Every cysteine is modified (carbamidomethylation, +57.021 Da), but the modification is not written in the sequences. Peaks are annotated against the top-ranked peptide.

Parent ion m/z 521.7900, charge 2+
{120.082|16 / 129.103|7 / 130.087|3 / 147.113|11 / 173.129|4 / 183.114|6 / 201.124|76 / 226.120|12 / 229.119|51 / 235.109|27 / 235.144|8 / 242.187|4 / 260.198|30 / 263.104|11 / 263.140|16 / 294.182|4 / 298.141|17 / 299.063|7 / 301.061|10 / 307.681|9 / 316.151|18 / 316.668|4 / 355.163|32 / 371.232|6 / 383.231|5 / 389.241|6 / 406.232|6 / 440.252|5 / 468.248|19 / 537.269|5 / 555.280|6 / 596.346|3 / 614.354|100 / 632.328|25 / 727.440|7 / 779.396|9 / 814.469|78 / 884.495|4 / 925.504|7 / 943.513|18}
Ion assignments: 129.103 y1-H2O; 130.087 y1-NH3; 147.113 y1; 201.124 a2; 226.120 int(PQ); 229.119 b2; 242.187 y2-H2O; 260.198 y2; 298.141 b3-H2O; 307.681 y5++; 316.151 b3; 355.163 int(PQE); 371.232 y3-H2O; 389.241 y3; 468.248 int(LPQE); 596.346 y5-H2O; 614.354 y5; 727.440 y6; 814.469 y7; 925.504 y8-H2O; 943.513 y8
Interpretation: VESLPQEIK
Probability correct: 90%
Elemental formula: C46H79N11O16 | Precursor mass error: -5.0 ppm | Explained intensity: 75% | Cleavages seen: 7 of 8 | Neutral mass: 1041.565 Da

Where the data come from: Sample: Homo sapiens. Fragmentation was carried out by HCD.